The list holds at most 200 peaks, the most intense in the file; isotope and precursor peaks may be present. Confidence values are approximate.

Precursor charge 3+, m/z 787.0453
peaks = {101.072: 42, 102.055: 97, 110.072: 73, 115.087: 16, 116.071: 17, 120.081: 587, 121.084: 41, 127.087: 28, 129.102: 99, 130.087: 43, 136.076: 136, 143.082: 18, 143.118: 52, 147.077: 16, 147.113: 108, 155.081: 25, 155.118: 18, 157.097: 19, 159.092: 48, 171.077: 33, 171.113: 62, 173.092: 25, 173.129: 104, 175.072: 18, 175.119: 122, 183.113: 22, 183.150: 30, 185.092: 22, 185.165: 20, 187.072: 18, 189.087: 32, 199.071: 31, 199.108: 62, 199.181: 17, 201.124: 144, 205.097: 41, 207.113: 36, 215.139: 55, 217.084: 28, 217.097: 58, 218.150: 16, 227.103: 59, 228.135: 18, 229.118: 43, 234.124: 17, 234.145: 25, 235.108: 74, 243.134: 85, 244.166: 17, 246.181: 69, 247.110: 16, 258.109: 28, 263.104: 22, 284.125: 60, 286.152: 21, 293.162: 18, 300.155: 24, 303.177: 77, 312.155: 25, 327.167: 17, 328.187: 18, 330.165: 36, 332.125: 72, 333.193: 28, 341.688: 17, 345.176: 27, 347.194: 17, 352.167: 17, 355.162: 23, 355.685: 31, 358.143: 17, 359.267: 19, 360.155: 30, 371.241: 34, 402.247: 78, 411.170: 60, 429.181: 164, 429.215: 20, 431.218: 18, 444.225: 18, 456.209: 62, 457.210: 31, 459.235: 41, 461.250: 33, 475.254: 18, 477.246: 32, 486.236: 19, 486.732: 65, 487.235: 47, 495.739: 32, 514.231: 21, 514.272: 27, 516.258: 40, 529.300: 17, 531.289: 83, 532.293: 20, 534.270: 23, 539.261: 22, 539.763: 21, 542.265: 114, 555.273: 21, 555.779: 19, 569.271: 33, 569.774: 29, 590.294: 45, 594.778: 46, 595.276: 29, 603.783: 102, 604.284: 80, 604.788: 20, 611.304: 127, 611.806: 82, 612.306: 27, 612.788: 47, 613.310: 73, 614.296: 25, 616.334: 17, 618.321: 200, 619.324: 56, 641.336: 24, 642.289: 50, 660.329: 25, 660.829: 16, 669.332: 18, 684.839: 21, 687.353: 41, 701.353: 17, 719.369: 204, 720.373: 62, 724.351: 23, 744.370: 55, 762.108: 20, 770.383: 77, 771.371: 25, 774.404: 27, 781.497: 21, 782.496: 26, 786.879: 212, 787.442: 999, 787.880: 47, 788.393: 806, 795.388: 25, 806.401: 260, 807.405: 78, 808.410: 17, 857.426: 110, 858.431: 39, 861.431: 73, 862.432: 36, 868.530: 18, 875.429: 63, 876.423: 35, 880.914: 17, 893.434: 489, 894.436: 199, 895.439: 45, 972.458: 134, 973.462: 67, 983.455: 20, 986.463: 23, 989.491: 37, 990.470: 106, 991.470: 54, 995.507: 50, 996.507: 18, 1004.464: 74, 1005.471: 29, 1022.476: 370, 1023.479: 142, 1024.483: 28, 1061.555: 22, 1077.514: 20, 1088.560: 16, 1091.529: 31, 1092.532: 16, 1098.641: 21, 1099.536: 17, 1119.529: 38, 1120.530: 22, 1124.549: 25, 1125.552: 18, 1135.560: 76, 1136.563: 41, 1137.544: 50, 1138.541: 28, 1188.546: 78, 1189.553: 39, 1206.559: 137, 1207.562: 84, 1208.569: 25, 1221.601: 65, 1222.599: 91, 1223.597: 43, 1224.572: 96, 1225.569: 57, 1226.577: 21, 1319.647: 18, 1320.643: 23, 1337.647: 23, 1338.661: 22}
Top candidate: EPIHGPPFDFSLESSTSEVQR, probability 99%
Mods: none; Theoretical neutral mass: 2358.1128 Da; Mass error: +0.5 ppm; Bond coverage: 15 of 20; Residues whose order the peaks leave open: E1-P2, I3-H4, P6-D9
Annotated peaks:
y1 +R: 175.119
y2 +Q: 303.177
y3 +V: 402.247
y4 +E: 531.289
y5 +S: 618.321
y6 +T: 719.369
y7 +S: 806.401
y8 +S: 893.434
y9 +E: 1022.476
y10 +L: 1135.560
y11 +S: 1222.599
b2 +EP: 227.103
b4 +IH: 477.246
b5 +G: 534.270
b9: 990.470
b9^2+: 495.739
b10 +F: 1137.544
b10^2+: 569.271
b11 +S: 1224.572
b11^2+: 612.788
b12 +L: 1337.647
b12^2+: 669.332
y2-NH3: 286.152
y6-H2O: 701.353
y9-H2O: 1004.464
b4-H2O: 459.235
b5-H2O: 516.258
b6-H2O: 613.310
b7-H2O^2+: 355.685
b8-H2O: 857.426
b8-H2O^2+: 429.215
b9-H2O: 972.458
b9-H2O^2+: 486.732
b10-H2O: 1119.529
b11-H2O: 1206.559
b11-H2O^2+: 603.783
b12-H2O: 1319.647
b12-H2O^2+: 660.329
a1: 102.055
a2: 199.108
internal-GP-CO: 127.087
internal-SS-CO: 147.077
internal-GP: 155.081
internal-ST-H2O: 171.077
internal-SL-CO: 173.129
internal-SS: 175.072
internal-SL-H2O: 183.113
internal-ST: 189.087
internal-ES-H2O: 199.071
internal-SL: 201.124
internal-FS-CO: 207.113
internal-LE-CO: 215.139
internal-ES: 217.084
internal-FS-H2O: 217.097
internal-VQ: 228.135
internal-EV: 229.118
internal-FS: 235.108
internal-LE: 243.134
internal-FD: 263.104
internal-SLE-H2O: 312.155
internal-SLE: 330.165
internal-PFD: 360.155
internal-PPFD: 457.210
Imm-Q: 101.072
Imm-H: 110.072
Imm-F: 120.081
Imm-F iso1: 121.084
b9-H2O^2+ iso1: 487.235
y4 iso1: 532.293
b10^2+ iso1: 569.774
b11-H2O^2+ iso1: 604.284
b11-H2O^2+ iso2: 604.788
y5 iso1: 619.324
b12-H2O^2+ iso1: 660.829
y6 iso1: 720.373
y7 iso1: 807.405
y7 iso2: 808.410
b8-H2O iso1: 858.431
y8 iso1: 894.436
y8 iso2: 895.439
b9-H2O iso1: 973.462
b9 iso1: 991.470
y9-H2O iso1: 1005.471
y9 iso1: 1023.479
y9 iso2: 1024.483
b10-H2O iso1: 1120.530
y10 iso1: 1136.563
b10 iso1: 1138.541
b11-H2O iso1: 1207.562
b11-H2O iso2: 1208.569
y11 iso1: 1223.597
b11 iso1: 1225.569
b11 iso2: 1226.577
b12-H2O iso1: 1320.643
b12 iso1: 1338.661

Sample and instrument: The material is from Homo sapiens. Conditions of this sample: material: saliva; clinical group: healthy; fraction: 1. Spectra were acquired by HCD fragmentation.